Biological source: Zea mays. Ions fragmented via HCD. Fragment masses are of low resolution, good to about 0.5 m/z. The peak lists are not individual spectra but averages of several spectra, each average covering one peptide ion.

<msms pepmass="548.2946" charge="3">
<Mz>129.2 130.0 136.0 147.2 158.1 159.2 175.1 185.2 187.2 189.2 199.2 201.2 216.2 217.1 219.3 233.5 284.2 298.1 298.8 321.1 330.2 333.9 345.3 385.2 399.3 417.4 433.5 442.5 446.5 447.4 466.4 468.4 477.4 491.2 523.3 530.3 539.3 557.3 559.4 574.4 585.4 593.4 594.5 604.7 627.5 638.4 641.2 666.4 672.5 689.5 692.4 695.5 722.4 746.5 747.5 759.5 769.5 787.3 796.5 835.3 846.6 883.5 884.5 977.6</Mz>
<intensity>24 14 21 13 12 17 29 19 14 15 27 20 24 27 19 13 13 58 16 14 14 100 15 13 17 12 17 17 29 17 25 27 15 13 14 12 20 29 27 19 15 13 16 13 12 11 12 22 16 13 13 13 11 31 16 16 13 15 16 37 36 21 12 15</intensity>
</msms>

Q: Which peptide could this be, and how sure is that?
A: RATHEAMSSLITAVR
Match confidence: 99%

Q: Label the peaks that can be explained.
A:
ion	m/z
y1	175.1
y3	345.3
y4	446.5
y5	559.4
y6	672.5
y7	759.5
y8	846.6
y9	977.6
b4	466.4
b5^2+	298.1
b6	666.4
b6^2+	333.9
b7^2+	399.3
y1-NH3	158.1
b9-H2O^2+	477.4
a6	638.4

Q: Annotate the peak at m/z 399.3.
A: The peak at m/z 399.3 comes from b7^2+, that is, the first 7 residues (RATHEAM), charge 2+.

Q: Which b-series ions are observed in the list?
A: b4, b5, b6 and b7.

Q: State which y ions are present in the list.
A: y1, y3, y4, y5, y6, y7, y8 and y9.